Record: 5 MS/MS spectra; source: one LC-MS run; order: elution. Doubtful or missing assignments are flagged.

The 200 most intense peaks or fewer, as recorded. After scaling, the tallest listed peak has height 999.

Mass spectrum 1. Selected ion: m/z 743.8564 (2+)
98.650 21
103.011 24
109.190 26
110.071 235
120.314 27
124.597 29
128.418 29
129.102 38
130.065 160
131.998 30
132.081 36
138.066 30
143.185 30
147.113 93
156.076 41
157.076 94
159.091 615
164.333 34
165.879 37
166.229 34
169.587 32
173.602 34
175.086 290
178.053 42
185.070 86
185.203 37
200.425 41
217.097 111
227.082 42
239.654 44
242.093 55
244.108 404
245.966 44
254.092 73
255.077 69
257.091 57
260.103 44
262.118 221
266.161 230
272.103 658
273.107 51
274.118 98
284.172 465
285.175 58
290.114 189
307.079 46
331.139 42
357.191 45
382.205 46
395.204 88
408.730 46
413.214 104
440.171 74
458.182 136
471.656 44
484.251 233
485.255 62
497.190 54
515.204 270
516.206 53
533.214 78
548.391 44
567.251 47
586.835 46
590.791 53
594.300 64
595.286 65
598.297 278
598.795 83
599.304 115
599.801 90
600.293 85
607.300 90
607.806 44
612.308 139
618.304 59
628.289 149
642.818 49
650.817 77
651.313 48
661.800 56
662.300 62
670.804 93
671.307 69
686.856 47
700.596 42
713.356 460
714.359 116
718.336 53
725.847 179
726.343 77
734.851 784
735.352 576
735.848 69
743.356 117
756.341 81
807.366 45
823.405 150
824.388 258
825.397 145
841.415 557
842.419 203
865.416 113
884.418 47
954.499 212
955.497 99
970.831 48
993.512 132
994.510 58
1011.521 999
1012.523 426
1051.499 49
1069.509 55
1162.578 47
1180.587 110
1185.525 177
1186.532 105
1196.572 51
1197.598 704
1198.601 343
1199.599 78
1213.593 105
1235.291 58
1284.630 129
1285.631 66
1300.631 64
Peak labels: 147.113 [y1 +K]; 284.172 [y2 +H]; 413.214 [y3 +E]; 484.251 [y4 +A]; 612.308 [y5 +Q]; 713.356 [y6 +T]; 841.415 [y7 +Q]; 954.499 [y8 +I]; 1011.521 [y9 +G]; 1197.598 [y10 +W]; 1284.630 [y11 +S]; 642.818 [y11++]; 290.114 [b2 +W[Oxidation]S]; 533.214 [b4 +WG]; 670.804 [b11++]; 129.102 [y1-H2O]; 266.161 [y2-H2O]; 395.204 [y3-H2O]; 594.300 [y5-H2O]; 595.286 [y5-NH3]; 823.405 [y7-H2O]; 824.388 [y7-NH3]; 993.512 [y9-H2O]; 590.791 [y10-NH3++]; 272.103 [b2-H2O]; 458.182 [b3-H2O]; 515.204 [b4-H2O]; 628.289 [b5-H2O]; 756.341 [b6-H2O]; 1185.525 [b10-H2O]; 661.800 [b11-H2O++]; 175.086 [a1]; 262.118 [a2]; 734.851 [parent-H2O++]; 244.108 [internal WG]; 274.118 [internal SW]; 331.139 [internal SWG]; 357.191 [internal WGI]; 110.071 [H immonium]; 159.091 [W immonium]; 273.107 [b2-H2O isotope]; 285.175 [y2 isotope]; 485.255 [y4 isotope]; 516.206 [b4-H2O isotope]; 662.300 [b11-H2O++ isotope]; 671.307 [b11++ isotope]; 714.359 [y6 isotope]; 735.352 [parent-H2O++ isotope]; 735.848 [parent-H2O++ 2nd isotope]; 825.397 [y7-NH3 isotope]; 842.419 [y7 isotope]; 955.497 [y8 isotope]; 994.510 [y9-H2O isotope]; 1012.523 [y9 isotope]; 1186.532 [b10-H2O isotope]; 1198.601 [y10 isotope]; 1199.599 [y10 2nd isotope]; 1285.631 [y11 isotope]
Possible sequences:
- W[Oxidation]SWGIQTQAEHK - 45%
- WSW[Oxidation]GIQTQAEHK - 30%
Too few site-determining ions to place the modification firmly.

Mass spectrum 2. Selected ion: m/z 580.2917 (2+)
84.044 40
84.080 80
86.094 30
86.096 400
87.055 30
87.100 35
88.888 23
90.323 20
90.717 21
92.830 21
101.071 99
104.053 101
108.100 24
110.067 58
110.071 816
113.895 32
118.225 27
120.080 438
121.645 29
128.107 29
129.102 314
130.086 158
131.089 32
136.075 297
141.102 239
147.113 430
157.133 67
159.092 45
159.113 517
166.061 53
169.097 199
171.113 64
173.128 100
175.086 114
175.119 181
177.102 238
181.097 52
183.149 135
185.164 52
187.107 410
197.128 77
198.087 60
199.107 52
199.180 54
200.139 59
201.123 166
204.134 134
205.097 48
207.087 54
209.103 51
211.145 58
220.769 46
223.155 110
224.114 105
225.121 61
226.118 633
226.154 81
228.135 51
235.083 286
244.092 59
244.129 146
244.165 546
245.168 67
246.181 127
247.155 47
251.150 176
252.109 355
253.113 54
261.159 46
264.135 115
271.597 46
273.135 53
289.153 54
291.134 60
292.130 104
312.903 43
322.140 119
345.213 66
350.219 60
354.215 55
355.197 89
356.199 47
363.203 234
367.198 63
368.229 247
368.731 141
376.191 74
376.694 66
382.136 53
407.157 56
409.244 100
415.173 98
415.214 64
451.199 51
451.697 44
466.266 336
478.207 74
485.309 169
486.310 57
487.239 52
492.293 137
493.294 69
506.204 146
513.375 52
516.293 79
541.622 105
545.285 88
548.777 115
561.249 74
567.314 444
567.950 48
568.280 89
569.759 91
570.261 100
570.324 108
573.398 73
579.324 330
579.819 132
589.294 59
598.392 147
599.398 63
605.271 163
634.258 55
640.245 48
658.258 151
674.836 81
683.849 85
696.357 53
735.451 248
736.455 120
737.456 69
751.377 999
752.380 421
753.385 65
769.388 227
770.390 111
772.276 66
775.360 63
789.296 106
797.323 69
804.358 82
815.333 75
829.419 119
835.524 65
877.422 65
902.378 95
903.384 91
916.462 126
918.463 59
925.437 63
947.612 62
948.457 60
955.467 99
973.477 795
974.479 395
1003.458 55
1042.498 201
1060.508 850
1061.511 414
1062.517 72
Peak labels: 147.113 [y1 +K]; 246.181 [y2 +V]; 409.244 [y3 +Y]; 466.266 [y4 +G]; 567.314 [y5 +T]; 769.388 [y6 +W[Oxidation]]; 916.462 [y7 +F]; 973.477 [y8 +G]; 487.239 [y8++]; 1060.508 [y9 +S]; 187.107 [b2 +VS]; 244.129 [b3 +G]; 129.102 [y1-H2O]; 130.086 [y1-NH3]; 751.377 [y6-H2O]; 376.191 [y6-H2O++]; 955.467 [y8-H2O]; 1042.498 [y9-H2O]; 169.097 [b2-H2O]; 226.118 [b3-H2O]; 159.113 [a2]; 177.102 [internal GF-CO]; 205.097 [internal GF]; 292.130 [internal SGF]; 322.140 [internal TGY]; 451.199 [internal FW[Oxidation]T]; 84.080 [K-NH3 immonium]; 120.080 [F immonium]; 136.075 [Y immonium]; 159.092 [W immonium]; 131.089 [y1-NH3 isotope]; 376.694 [y6-H2O++ isotope]; 752.380 [y6-H2O isotope]; 753.385 [y6-H2O 2nd isotope]; 770.390 [y6 isotope]; 974.479 [y8 isotope]; 1061.511 [y9 isotope]; 1062.517 [y9 2nd isotope]
Possible sequences:
- VSGFW[Oxidation]TGYVK - 90%
Elemental formula: C56H78N12O15; Mass error: -1.8 ppm; Bonds covered: 9 of 9; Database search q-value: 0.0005

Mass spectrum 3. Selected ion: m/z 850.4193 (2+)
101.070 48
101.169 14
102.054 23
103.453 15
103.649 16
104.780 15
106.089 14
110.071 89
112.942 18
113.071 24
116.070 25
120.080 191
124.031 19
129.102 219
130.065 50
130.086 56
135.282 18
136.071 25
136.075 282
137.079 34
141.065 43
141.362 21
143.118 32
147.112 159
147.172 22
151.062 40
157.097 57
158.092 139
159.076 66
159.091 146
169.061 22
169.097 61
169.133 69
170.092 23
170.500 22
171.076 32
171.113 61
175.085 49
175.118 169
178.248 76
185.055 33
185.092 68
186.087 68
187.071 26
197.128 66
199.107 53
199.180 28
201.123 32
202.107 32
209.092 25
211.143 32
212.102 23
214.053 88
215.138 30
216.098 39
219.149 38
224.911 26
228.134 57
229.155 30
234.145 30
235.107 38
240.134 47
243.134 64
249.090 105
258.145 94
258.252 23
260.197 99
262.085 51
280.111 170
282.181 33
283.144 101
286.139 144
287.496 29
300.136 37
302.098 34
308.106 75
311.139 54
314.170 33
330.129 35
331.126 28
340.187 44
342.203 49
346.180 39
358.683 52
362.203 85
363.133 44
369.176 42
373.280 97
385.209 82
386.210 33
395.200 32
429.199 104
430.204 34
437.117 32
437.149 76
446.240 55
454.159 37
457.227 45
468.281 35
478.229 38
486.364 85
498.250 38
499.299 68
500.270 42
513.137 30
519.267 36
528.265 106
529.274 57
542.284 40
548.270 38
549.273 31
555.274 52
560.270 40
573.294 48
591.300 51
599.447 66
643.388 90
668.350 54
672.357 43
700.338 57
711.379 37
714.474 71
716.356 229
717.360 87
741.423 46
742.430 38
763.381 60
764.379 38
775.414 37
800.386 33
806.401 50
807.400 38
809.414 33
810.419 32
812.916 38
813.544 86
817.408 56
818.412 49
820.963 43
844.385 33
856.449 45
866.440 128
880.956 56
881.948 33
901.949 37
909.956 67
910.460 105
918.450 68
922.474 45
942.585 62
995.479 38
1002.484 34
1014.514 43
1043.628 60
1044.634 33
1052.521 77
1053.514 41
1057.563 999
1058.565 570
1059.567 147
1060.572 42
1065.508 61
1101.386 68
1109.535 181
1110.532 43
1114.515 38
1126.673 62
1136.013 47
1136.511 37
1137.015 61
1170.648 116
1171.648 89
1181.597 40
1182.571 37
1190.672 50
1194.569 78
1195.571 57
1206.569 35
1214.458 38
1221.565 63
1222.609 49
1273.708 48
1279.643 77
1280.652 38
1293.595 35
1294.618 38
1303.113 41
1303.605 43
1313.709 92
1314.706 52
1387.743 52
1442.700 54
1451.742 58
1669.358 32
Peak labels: 147.112 [y1 +K]; 260.197 [y2 +I]; 373.280 [y3 +L]; 486.364 [y4 +L]; 599.447 [y5 +I]; 714.474 [y6 +D]; 813.544 [y7 +V]; 942.585 [y8 +E]; 1043.628 [y9 +T]; 1451.742 [y12 +NMM[Dioxidation]]; 249.090 [b2 +TM[Oxidation]]; 363.133 [b3 +N]; 1101.386 [b9]; 129.102 [y1-H2O]; 130.086 [y1-NH3]; 185.092 [b2-CH4SO]; 102.054 [E immonium]; 1044.634 [y9 isotope]
Possible sequences:
- TM[Oxidation]NMM[Dioxidation]TEVDILLIK - 25%
- TM[Oxidation]NM[Dioxidation]MTEVDILLIK - 10%
Too few site-determining ions to place the modification firmly.

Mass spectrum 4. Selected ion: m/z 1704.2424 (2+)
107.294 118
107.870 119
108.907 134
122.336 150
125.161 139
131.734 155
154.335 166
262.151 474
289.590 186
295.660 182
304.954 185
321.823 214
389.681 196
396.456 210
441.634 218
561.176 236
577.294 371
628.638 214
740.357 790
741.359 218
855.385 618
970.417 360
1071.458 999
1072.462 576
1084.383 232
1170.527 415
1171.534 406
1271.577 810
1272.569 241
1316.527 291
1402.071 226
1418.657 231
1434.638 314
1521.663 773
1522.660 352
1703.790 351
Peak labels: 262.151 [y2 +SR]; 577.294 [y5 +SVE]; 740.357 [y6 +Y]; 855.385 [y7 +D]; 970.417 [y8 +D]; 1071.458 [y9 +T]; 1170.527 [y10 +V]; 1271.577 [y11 +T]; 1434.638 [y12 +Y]; 1521.663 [y13 +S]; 1316.527 [b12]; 741.359 [y6 isotope]; 1072.462 [y9 isotope]; 1171.534 [y10 isotope]; 1522.660 [y13 isotope]
Possible sequences:
- LTYGSAYTDDNDIDNNLSYTVTDDYSVESR with an M+1 precursor - 90%
Elemental formula: C144H212N36O60; Bonds covered: 11 of 29; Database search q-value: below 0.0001

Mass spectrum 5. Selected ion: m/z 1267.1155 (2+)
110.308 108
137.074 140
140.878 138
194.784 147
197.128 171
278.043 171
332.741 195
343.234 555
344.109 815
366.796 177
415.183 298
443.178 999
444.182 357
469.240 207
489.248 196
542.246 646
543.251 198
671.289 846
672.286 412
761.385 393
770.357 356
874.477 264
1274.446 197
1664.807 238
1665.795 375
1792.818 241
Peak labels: 343.234 [y3 +PVK]; 761.385 [y7]; 874.477 [y8 +L]; 1664.807 [y16]; 344.109 [b3 +[Acetyl]-EGD]; 443.178 [b4 +V]; 542.246 [b5 +V]; 671.289 [b6 +E]; 770.357 [b7 +V]; 415.183 [a4]; 197.128 [internal PV]; 444.182 [b4 isotope]; 543.251 [b5 isotope]
Possible sequences:
- [Acetyl]-EGDVVEVVTDTSDGTILSAEMPVK - 40%

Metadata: Taxonomy: Prevotella intermedia ATCC 25611 = DSM 20706. Recorded for this sample: strain: ATCC 25611. Proteins were proteolysed with trypsin. What were the spectra measured on? Orbitrap Fusion Lumos.